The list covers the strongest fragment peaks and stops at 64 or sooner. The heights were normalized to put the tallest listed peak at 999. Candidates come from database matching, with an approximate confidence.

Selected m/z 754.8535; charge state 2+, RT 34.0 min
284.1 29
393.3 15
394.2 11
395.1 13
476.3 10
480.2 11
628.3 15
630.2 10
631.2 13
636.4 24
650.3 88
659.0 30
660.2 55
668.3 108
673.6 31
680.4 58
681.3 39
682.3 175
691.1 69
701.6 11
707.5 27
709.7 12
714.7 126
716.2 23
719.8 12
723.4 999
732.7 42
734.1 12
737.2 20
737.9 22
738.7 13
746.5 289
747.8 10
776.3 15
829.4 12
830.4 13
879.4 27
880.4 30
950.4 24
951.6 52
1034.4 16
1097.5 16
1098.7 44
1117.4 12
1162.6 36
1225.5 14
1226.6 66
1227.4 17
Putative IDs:
1. (tmt)-YSAEAQAM(ox)QHQ, 99%
PTMs: a TMT 6/10/11-plex tag on the N-terminus and oxidation on M8 | Calculated mass: 1507.6928 Da | Mass error: -0.3 ppm | Explained intensity: 47% | Cleavages seen: 5 of 10 | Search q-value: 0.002 | Protein match: Mucin-5B (MUC5B, Q9HC84) | Location: 5691-5701 | Cleavage: one end was not made by the enzyme | Order not shown by the fragments: Y1-E4, A5-Q6, M8-Q9
Labelled peaks:
| m/z | ion |
|---|---|
| 723.4 | a5 |
| 682.3 | b10(2+) |
| 680.4 | b4 |
| 284.1 | y2 |
| 879.4 | b6 |
| 950.4 | b7 |

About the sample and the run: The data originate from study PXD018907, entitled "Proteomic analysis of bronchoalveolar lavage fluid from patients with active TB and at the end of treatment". Source organism: Homo sapiens. Exploratory study of the host proteome in bronchoalveolar lavage fluid supernatant from tuberculosis patients, comparing active pretreatment TB cases with clinically cured patients at the end of standard 6-month therapy (one of whom later relapsed). All ten patient samples were multiplexed in a single TMT 10-plex set and fractionated into 10 fractions before LC-MS. Recorded for this sample: material: bronchoalveolar lavage fluid supernatant; mixed groups: active TB pretreatment and end of treatment in one TMT set; extract: albumin and IgG depleted, C18 StageTip fractionated peptides; fraction: fraction 2. Proteins were cut into peptides with trypsin. MS instrument: Orbitrap Fusion Lumos | fragmentation: CID. Fragment masses are of low resolution, good to about 0.5 m/z.